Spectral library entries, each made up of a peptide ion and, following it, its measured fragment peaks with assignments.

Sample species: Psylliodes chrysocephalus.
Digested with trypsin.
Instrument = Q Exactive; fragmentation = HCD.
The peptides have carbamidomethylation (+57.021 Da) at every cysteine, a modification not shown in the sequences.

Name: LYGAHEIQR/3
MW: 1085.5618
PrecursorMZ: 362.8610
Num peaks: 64
84.045 6 immonium E-H2O
84.081 18
86.097 100 immonium L/I
86.103 4
86.755 2
101.071 3 immonium Q
110.072 37 immonium H
120.081 8
129.102 24
130.086 10
136.076 33 immonium Y
140.481 2
142.780 2
147.113 18
151.058 2
157.133 25
175.118 12 y1
185.129 4
195.076 4
199.181 13
221.091 3 int(YG)
223.155 12
227.176 2
244.166 4
248.115 3
249.159 11 a2
251.046 7
251.150 8
253.628 2
266.125 2 int(GAH)
267.107 2 int(HE)
271.152 25
301.187 15
303.175 2 y2
307.186 3
315.205 3
322.599 3
330.677 2
341.685 42 y5++
343.236 2
344.196 3
357.832 3
377.204 8 y6++
388.195 7
405.714 32 y7++
406.711 3
416.260 8 y3
463.491 2
472.324 8
473.327 14
478.739 2 y8-NH3++
479.241 2 y8-NH3++ 13C
479.739 2 y8-NH3++ 13C2
480.253 2
487.246 22 y8++
487.755 52
500.283 13
527.292 2 y4-H2O
541.297 21
545.302 22 y4
586.414 12
613.375 5
682.359 7 y5
729.326 3
ID confidence: 0.99

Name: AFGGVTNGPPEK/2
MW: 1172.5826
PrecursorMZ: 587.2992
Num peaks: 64
84.081 4 immonium K-NH3
86.097 18
106.168 2
110.071 9
120.081 58 immonium F
129.102 12 y1-H2O
130.086 3 y1-NH3
136.075 5
147.113 10 y1
169.097 3
173.128 3
175.119 5
183.149 2
191.118 100 a2
191.135 1
197.128 1
205.097 4 int(FG)
207.113 7
214.118 4 int(GGV)
215.139 3
216.112 4
219.113 33 b2
235.106 6
253.092 3
262.119 6 int(FGG)
276.133 7 b3
285.154 4
290.111 2
305.160 2 a4
315.164 2 int(VTN)
333.152 7 b4
333.194 5
363.175 3 y7-NH3++
373.207 4 y3
381.187 6
387.202 3
404.229 8 a5
413.294 2
432.222 3 b5
441.289 2
456.746 2
465.750 5
470.262 19 y4
471.259 2
527.283 15 y5
551.776 5 y11++
556.773 5
557.267 4
578.299 3 prec-H2O++
578.791 2 prec-NH3++
594.247 3
641.323 10 y6
660.850 2
665.289 3
725.342 4 y7-NH3
738.894 4
742.373 34 y7
793.439 10
818.377 3
825.316 4
841.438 5 y8
898.466 12 y9
938.463 6 y10-NH3
955.485 63 y10
ID confidence: 0.99

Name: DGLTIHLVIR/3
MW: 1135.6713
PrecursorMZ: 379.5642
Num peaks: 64
85.040 4
86.097 100 immonium L/I
88.040 13 a1
110.072 14 immonium H
120.081 14
127.050 8
129.102 3
136.076 9
143.118 19 int(GL-CO)
145.061 13 a2
147.113 3
158.092 6 y1-NH3
159.092 3
171.113 5 int(GL)
171.149 7
173.055 8 b2
175.119 32 y1
181.098 3
185.165 7 int(LV-CO)
187.144 24 int(LT-CO)
199.180 9
201.032 3
213.160 3 int(LV)
215.114 7
215.140 6 int(LT)
218.150 3
223.108 6
223.155 4 int(IH-CO)
227.176 4
229.658 10
232.140 70
240.134 11
251.150 8 int(IH)
272.106 22
288.203 10 y2
300.101 13
306.215 16
319.210 65 y5++
328.197 3
338.635 5
345.224 93
347.642 19
347.879 3
352.198 7 int(TIH)
367.888 3
375.753 12 y6++
385.190 7
387.271 14 y3
401.286 8
413.185 9
417.271 3 y7-H2O++
426.276 25 y7++
458.308 58
482.816 4 y8++
483.321 5 y8++ 13C
500.356 27 y4
511.331 5 y9++
514.370 7
559.343 5
587.364 6
611.423 5
637.413 26 y5
658.418 3
750.499 3 y6
ID confidence: 0.99

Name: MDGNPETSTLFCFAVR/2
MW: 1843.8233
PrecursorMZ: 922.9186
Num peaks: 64
175.119 17 y1
199.108 12 int(PE-CO)
201.069 6
201.123 7
219.079 7 a2
227.103 26 int(PE)
229.119 5
242.150 6
247.075 30 b2
263.103 6
274.188 7 y2
287.099 16 int(DGN)
288.135 6
299.070 11
304.096 14 b3
310.139 9 int(PET-H2O)
328.150 18 int(PET)
341.220 6
343.161 6
345.224 12 y3
355.106 9
373.117 20
376.187 9
382.172 6
390.143 12 a4
400.128 6 b4-H2O
418.139 33 b4
470.261 19
475.262 9 y4-NH3
492.293 9 y4
534.273 5
561.270 11
562.269 19
627.207 11 b6-NH3
644.230 5 b6
647.360 8
652.325 22 y5
674.374 5
675.352 12
696.344 9
702.327 5
705.349 22 y12-H2O++
714.354 39 y12++
728.254 6 b7-NH3
747.349 6
757.335 8
775.342 6
799.392 48 y6
912.476 27 y7
1013.525 32 y8
1070.559 55
1100.556 52 y9
1183.608 5
1201.603 57 y10
1240.666 9
1312.630 5 y11-H2O
1330.648 18 y11
1387.732 5
1409.669 5
1410.695 6
1427.699 100 y12
1439.797 10
1440.790 11
1503.825 9
ID confidence: 0.99

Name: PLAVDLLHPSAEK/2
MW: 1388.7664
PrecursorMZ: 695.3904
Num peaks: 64
110.072 13 immonium H
120.081 10
129.102 19 y1-H2O
130.086 11 y1-NH3
136.076 28
147.113 22 y1
175.119 11
183.149 100 a2
185.165 19
199.178 7
200.139 8
201.123 9
211.144 71 b2
213.085 7
213.160 14
214.119 9
223.153 8
228.134 11
235.144 29
251.150 13 int(LH)
258.141 6 y2-H2O
263.139 25
282.181 78 b3
283.180 8
284.195 8 int(LAV)
353.257 14 a4
381.249 16 b4
385.167 7
391.234 10
399.217 7
434.218 7
479.253 7
496.276 20 b5
531.278 71 y5
581.760 8
590.323 24 y11++
609.363 8 b6
646.863 12 y12++
647.348 7
649.362 13
650.324 10 y6-H2O
668.337 28 y6
669.318 7
686.320 13
722.429 7
781.417 16 y7
790.383 11
815.368 16
816.356 7
832.409 17
859.504 13 b8
894.502 15 y8
895.486 7
914.433 9
945.492 9
1009.531 51 y9
1028.481 19
1029.465 6
1108.601 29 y10
1127.551 17
1176.569 14
1177.537 7
1179.635 51 y11
1292.714 10 y12
ID confidence: 0.99